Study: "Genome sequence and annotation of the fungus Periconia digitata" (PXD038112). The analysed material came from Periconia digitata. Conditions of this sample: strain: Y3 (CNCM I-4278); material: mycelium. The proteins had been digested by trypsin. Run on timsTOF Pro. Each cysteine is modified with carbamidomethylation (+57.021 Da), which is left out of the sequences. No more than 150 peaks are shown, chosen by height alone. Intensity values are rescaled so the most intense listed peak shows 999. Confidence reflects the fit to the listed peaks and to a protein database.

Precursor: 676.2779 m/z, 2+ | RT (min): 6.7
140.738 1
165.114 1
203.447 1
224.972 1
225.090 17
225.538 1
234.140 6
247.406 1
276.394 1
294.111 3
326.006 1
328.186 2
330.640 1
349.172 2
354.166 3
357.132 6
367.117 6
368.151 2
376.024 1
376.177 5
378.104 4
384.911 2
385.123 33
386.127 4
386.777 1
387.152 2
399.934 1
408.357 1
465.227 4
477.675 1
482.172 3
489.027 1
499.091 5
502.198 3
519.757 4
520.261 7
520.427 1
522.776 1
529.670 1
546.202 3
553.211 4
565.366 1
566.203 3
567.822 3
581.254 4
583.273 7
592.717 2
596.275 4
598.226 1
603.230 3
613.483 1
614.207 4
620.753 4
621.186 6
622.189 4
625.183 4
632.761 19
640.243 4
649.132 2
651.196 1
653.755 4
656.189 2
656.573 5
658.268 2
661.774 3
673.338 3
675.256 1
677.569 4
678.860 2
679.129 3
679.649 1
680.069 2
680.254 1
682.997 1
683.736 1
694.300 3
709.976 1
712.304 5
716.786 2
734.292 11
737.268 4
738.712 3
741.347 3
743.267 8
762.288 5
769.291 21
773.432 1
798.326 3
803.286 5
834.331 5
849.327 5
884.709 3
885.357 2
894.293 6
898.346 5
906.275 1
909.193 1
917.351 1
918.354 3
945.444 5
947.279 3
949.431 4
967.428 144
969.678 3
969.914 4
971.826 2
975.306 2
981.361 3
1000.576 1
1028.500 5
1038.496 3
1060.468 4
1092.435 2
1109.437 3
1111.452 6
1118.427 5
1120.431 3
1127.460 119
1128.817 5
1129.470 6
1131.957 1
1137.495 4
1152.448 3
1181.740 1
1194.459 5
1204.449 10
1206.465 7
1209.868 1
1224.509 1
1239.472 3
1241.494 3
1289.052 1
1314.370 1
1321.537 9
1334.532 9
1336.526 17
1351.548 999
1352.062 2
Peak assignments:
- y2, 234.140
- y3, 349.172
- y5, 583.273
- y6, 712.304
- y9, 967.428
- y10, 1127.460
- y11(2+), 632.761
- b3, 385.123
- b4, 482.172
- b5, 553.211
- b6, 640.243
- b7, 769.291
- b9(2+), 502.198
- b10, 1118.427
- b11(2+), 603.230
- y6-H2O, 694.300
- y9-H2O, 949.431
- y10-H2O, 1109.437
- b3-H2O, 367.117
- b8-H2O, 898.346
- a3, 357.132
- precursor, 1351.548
- b3+i, 386.127
Best match: SHCPASEFSDSK
Estimated confidence: very likely
Modifications: only the fixed ones; Theoretical neutral mass: 1350.5510 Da; Mass error: -7.2 ppm; Backbone bonds with an ion: 10 of 11; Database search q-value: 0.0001; Protein's organism: Periconia digitata; Measured neutral mass: 1350.541 Da; Order taken from the database: F8-S9